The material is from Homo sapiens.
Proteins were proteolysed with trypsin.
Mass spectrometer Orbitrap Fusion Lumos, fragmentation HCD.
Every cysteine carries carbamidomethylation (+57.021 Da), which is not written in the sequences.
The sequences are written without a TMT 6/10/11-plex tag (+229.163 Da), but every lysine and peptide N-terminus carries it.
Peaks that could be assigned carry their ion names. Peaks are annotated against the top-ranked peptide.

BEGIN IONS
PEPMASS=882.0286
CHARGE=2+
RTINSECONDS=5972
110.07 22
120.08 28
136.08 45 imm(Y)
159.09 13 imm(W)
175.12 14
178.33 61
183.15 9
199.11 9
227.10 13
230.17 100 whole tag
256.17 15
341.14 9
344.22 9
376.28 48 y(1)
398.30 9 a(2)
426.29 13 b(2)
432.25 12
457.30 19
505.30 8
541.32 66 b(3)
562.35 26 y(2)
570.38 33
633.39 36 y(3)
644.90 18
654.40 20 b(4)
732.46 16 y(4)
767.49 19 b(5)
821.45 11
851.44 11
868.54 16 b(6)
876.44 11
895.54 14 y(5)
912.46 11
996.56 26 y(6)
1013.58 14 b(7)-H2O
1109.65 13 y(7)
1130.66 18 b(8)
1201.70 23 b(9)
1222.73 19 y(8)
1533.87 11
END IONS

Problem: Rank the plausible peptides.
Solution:
  PVDILTYVAWK: 0.99